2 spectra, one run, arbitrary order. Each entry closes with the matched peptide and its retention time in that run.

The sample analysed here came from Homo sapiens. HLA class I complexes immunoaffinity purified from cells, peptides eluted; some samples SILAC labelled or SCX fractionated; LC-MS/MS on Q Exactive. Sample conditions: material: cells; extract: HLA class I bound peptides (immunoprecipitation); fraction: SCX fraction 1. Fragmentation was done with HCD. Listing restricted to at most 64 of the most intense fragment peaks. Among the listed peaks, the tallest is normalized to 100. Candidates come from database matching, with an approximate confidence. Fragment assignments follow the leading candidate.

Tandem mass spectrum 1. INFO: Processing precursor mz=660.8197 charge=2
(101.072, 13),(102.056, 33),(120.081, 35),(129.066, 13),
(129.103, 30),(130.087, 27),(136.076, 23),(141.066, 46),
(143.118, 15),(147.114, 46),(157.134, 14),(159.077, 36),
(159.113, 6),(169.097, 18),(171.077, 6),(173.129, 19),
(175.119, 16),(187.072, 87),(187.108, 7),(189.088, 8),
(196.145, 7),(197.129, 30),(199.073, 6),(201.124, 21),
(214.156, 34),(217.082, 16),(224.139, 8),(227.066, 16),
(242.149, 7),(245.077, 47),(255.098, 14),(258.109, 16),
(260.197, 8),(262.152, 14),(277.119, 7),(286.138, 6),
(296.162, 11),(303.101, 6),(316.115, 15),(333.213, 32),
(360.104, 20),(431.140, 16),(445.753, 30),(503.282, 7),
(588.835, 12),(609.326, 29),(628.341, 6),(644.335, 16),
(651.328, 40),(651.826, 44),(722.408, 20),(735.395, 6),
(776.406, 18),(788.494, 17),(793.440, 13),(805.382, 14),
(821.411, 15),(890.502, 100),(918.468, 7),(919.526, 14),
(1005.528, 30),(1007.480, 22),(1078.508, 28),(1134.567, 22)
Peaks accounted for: y1 +K at 147.114, y3 +SV at 333.213, y5 +FQ[Deamidated] at 609.326, y6 +L at 722.408, y7 +A at 793.440, y8 +P at 890.502, y8^2+ at 445.753, y9 +D at 1005.528, y10 +E at 1134.567, b2 +AD at 187.072, b3 +E at 316.115, b4 +D at 431.140, y1-H2O at 129.103, y1-NH3 at 130.087, a2 at 159.077, int(SV-CO) at 159.113, int(PA) at 169.097, int(SV) at 187.108, int(Q[Deamidated]S-CO) at 189.088, int(Q[Deamidated]S-H2O) at 199.073, int(Q[Deamidated]S) at 217.082, int(DE-H2O) at 227.066, int(DE) at 245.077, int(FQ[Deamidated]) at 277.119, int(DED) at 360.104, imm. E at 102.056, imm. F at 120.081
Possible peptides: {"ADEDPALFQ[Deamidated]SVK": "99%"}
tR = 129.6 min

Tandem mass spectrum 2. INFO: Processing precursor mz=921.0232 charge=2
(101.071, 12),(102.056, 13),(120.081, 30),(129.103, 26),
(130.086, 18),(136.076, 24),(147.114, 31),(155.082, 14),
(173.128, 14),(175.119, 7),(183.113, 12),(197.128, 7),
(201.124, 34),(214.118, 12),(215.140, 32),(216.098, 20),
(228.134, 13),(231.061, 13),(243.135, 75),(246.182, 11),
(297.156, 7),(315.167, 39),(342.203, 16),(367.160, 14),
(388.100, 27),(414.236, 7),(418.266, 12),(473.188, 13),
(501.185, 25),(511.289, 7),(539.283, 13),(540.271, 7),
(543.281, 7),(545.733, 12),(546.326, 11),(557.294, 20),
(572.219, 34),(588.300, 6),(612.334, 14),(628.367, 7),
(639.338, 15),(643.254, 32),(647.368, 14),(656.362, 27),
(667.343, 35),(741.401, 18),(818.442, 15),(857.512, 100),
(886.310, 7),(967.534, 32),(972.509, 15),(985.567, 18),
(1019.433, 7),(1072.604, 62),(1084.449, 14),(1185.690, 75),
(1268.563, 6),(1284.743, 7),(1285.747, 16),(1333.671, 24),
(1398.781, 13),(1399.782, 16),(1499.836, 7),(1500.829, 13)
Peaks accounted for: y1 +K at 147.114, y2 +V at 246.182, y4 +AT at 418.266, y5 +Q at 546.326, y6 +T at 647.368, y8 +PL at 857.512, y9 +Q at 985.567, y10 +S at 1072.604, y11 +L at 1185.690, y12 +V at 1284.743, y13 +N at 1398.781, y14 +T at 1499.836, b2 +LQ[Deamidated] at 243.135, b3 +V at 342.203, b5 +TN at 557.294, b6 +V at 656.362, y1-H2O at 129.103, y1-NH3 at 130.086, b5-H2O at 539.283, b5-NH3 at 540.271, b6-NH3 at 639.338, a2 at 215.140, a6 at 628.367, int(VT-CO) at 173.128, int(VT-H2O) at 183.113, int(VT) at 201.124, int(NV) at 214.118, int(TN) at 216.098, int(VTN-H2O) at 297.156, int(VTN) at 315.167, int(VTNV) at 414.236, int(PLTQA) at 511.289, int(PLTQAT) at 612.334, imm. Q at 101.071, y13 isotope at 1399.782, y14 isotope at 1500.829
Possible peptides: {"LQ[Deamidated]VTNVLSQPLTQATVK": "99%"}
tR = 198.3 min